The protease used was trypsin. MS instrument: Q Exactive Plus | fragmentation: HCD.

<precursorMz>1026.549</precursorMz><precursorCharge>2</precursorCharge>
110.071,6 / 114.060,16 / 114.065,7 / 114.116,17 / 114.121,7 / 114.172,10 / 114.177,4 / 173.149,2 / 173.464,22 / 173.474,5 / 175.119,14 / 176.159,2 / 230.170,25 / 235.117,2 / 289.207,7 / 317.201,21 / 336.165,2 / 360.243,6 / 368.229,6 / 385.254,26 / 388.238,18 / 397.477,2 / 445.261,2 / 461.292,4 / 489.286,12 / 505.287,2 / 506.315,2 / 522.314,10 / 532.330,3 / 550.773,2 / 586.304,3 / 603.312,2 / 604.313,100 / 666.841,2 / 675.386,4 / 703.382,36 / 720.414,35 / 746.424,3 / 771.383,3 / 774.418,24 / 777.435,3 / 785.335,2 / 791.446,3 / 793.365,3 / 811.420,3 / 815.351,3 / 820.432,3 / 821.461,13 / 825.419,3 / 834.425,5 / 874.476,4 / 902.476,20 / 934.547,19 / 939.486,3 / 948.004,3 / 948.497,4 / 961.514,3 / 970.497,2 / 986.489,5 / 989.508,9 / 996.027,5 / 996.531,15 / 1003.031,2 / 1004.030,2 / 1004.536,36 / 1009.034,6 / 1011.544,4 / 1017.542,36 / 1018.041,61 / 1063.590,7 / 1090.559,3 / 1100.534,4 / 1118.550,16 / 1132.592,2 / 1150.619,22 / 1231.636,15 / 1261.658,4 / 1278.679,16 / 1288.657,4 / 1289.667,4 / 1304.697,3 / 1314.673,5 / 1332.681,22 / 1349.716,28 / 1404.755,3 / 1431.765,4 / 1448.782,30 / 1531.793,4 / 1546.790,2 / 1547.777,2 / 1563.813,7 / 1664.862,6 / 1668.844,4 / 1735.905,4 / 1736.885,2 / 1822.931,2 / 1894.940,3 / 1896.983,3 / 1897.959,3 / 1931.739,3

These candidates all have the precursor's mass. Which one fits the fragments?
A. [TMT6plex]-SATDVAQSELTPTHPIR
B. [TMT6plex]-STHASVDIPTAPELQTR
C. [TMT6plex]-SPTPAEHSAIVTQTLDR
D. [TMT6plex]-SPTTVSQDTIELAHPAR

Answer: A ([TMT6plex]-SATDVAQSELTPTHPIR).

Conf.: high
Labelled peaks:
175.119 y1
385.254 y3
522.314 y4
720.414 y6
821.461 y7
934.547 y8
1063.590 y9
1150.619 y10
1278.679 y11
1349.716 y12
1448.782 y13
1563.813 y14
1664.862 y15
1735.905 y16
317.201 b1
388.238 b2
489.286 b3
604.313 b4
703.382 b5
774.418 b6
902.476 b7
989.508 b8
1118.550 b9
1231.636 b10
1332.681 b11
834.425 b14++
939.486 b16++
368.229 y3-NH3
505.287 y4-NH3
1261.658 y11-NH3
1431.765 y13-NH3
1546.790 y14-NH3
586.304 b4-H2O
1100.534 b9-H2O
1314.673 b11-H2O
825.419 b14-H2O++
289.207 a1
360.243 a2
461.292 a3
675.386 a5
746.424 a6
874.476 a7
961.514 a8
1090.559 a9
1017.542 p-H2O++
1018.041 p-NH3++
235.117 internal HP
336.165 internal PTH
110.071 H immonium
230.170 cleaved tag